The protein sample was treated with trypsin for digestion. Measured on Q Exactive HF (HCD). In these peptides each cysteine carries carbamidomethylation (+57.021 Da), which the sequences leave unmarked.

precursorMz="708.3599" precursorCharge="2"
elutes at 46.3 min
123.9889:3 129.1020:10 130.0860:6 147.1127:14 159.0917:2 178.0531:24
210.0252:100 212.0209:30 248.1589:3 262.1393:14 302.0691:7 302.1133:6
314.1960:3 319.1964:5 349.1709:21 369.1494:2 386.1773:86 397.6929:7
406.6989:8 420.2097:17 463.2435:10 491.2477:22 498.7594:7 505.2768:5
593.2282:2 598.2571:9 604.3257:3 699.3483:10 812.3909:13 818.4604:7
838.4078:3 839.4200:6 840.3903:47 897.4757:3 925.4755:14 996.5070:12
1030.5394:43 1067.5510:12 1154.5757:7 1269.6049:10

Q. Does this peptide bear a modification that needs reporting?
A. The answer is no.

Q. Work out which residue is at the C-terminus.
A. It is lysine (K).

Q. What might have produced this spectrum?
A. RGGDPDTLIAASDK
Certainty: secure, 99%

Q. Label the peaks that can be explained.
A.
  386.1773 b_4
  1030.5394 y_10
  491.2477 y_5
  349.1709 y_3
  420.2097 y_4
  925.4755 b_9
  147.1127 y_1
  262.1393 y_2
  812.3909 b_8
  996.5070 b_10
  1067.5510 b_11
  1269.6049 b_13
  463.2435 b_9++
  129.1020 y_1-H2O
  699.3483 p-H2O++
  598.2571 b_6
  406.6989 b_8++
  498.7594 b_10++
  397.6929 b_8-H2O++
  818.4604 y_8
  1154.5757 b_12
  130.0860 y_1-NH3
  604.3257 y_6
  897.4757 a_9
  369.1494 b_4-NH3

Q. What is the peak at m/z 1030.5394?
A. The ion y_10 gives the peak at m/z 1030.5394; it corresponds to the last 10 residues (PDTLIAASDK), charge 1+.

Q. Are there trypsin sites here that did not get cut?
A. 1, after R1.

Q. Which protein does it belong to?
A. UDP-glucose 4-epimerase (BSQ49_09970, A0A3Q8CA45, Liquorilactobacillus hordei), residues 283 to 296.

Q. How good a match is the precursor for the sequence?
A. The error is 0.0 ppm, given a calculated m/z of 708.3599.